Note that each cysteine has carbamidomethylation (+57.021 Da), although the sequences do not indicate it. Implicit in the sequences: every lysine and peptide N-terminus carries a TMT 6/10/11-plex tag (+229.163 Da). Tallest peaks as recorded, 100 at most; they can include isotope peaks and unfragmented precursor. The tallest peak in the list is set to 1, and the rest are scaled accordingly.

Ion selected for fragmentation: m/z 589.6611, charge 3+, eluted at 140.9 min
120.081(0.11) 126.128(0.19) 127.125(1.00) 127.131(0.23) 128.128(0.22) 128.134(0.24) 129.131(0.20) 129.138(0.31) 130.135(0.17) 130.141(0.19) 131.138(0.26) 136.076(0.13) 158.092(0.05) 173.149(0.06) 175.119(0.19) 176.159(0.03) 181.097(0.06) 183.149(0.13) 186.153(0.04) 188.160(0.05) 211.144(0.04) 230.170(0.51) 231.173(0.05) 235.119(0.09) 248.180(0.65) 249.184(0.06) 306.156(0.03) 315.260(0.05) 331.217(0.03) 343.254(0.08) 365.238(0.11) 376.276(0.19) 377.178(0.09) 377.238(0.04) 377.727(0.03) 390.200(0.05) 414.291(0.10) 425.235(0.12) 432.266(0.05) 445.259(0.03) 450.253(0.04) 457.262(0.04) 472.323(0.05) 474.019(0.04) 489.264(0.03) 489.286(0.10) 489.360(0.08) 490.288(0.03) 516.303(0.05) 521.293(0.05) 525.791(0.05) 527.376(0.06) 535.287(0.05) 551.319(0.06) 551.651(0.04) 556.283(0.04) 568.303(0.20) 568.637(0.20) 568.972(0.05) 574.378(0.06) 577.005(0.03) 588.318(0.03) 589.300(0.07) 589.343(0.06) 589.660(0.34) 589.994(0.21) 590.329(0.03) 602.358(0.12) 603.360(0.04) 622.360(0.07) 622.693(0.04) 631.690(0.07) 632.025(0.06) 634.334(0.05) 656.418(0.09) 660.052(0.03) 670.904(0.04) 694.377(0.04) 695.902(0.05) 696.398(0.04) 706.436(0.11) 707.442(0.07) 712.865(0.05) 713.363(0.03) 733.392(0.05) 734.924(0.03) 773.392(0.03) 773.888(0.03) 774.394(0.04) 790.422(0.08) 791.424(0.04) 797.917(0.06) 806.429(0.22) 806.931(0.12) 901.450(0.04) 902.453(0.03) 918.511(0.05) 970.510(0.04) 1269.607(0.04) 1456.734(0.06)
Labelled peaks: y(3) = 377.178 | y(5)^2+ = 425.235 | y(7)^2+ = 556.283 | y(10)^2+ = 712.865 | b(1) = 343.254 | b(2) = 414.291 | b(3) = 527.376 | b(4) = 656.418 | b(6) = 918.511 | b(8)^2+ = 695.902 | a(1) = 315.260 | precursor^3+ = 589.660 | imm F = 120.081 | intact tag = 230.170 | reporter ion = 126.128 | reporter ion = 127.125 | reporter ion = 127.131 | reporter ion = 128.128 | reporter ion = 128.134 | reporter ion = 129.131 | reporter ion = 129.138 | reporter ion = 130.135 | reporter ion = 130.141 | reporter ion = 131.138 | intact tag M+1 = 231.173 | precursor^3+ M+1 = 589.994 | precursor^3+ M+2 = 590.329 | b(8)^2+ M+1 = 696.398 | y(10)^2+ M+1 = 713.363
Ranked matches:
* IALEFDKDRSD (0.90)
PTMs: only the fixed ones; Chemical formula: C72[13C]8H129N17[15N]2O25; Monoisotopic mass: 1765.9616 Da; Explained intensity: 50%; Bond coverage: 6 of 10; Protein match: Serine beta-lactamase-like protein LACTB, mitochondrial (LACTB, P83111); Position in protein: 537-547; Protein's organism: Homo sapiens; Stretches of unproven order: F5-D6, K7-D8, R9-D11

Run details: The sample was sourced from Homo sapiens. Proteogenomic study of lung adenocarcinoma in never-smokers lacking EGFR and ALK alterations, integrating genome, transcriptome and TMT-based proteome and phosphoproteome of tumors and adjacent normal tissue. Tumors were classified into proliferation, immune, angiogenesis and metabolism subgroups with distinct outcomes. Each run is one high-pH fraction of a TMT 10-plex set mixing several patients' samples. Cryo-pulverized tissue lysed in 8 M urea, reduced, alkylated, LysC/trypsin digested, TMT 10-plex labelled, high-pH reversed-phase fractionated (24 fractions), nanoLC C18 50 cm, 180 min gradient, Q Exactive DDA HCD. Recorded for this sample: material: lung tissue; clinical group: never-smoker lung adenocarcinoma without EGFR or ALK alteration; extract: tryptic peptides, high-pH reversed-phase fraction, global proteome; fraction: 22. The digest was prepared with trypsin. MS/MS on Q Exactive, fragmentation by HCD.